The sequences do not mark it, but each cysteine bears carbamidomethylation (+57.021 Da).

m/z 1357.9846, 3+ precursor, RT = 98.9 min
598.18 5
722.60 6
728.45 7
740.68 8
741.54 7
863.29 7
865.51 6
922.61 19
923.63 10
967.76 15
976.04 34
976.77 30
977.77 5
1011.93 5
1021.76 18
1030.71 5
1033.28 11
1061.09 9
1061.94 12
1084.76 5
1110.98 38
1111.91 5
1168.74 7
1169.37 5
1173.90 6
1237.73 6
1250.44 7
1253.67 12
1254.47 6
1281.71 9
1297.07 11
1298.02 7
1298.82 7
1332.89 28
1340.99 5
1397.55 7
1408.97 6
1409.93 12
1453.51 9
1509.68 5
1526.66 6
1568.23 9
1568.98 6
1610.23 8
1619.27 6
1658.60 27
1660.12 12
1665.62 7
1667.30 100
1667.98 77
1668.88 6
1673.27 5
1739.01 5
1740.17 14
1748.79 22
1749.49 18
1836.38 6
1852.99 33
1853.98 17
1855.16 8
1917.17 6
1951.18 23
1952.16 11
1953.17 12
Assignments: 728.45 is y7 | 865.51 is y8 | 922.61 is y9 | 1021.76 is y10 | 1237.73 is y12 | 1408.97 is y14 | 1667.98 is y16 | 863.29 is y17^2 | 1951.18 is y19 | 976.04 is y19^2 | 1061.09 is y21^2 | 1110.98 is y22^2 | 1568.23 is y31^2 | 1748.79 is y34^2 | 740.68 is b5 | 1409.93 is b11 | 1852.99 is b16 | 1061.94 is b19^2 | 1526.66 is b28^2 | 1673.27 is b31^2 | 722.60 is b5-H2O | 1297.07 is y26^2 or b37^3 | 923.63 is y9 iso1 | 1668.88 is y16 iso1
Possible identities:
- YYNK[+8.0142]YPTTQIEASGLDVGLPEGQMGNSEVGHMNIGAGR[+10.0083] (confidence 90%)
Formula: C162[13C]12H269N43[15N]6O59S2
Precursor error: +2.4 ppm
Explained intensity: 45%
Bond coverage: 15 of 37
Source protein: 2,3-bisphosphoglycerate-independent phosphoglycerate mutase (gpmI, P64269)
Neutral mass: 4070.932 Da

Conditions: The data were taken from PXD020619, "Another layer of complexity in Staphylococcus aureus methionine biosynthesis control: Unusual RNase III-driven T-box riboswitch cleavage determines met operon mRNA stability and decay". The sample derives from Staphylococcus aureus subsp. aureus str. Newman. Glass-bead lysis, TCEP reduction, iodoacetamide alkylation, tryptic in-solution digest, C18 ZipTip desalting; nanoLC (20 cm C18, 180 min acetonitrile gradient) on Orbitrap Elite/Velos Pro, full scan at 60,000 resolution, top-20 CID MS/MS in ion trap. Digestion of the proteins employed trypsin. The fragments were produced by CID. Low-resolution MS/MS; allow 0.5 m/z on fragment masses.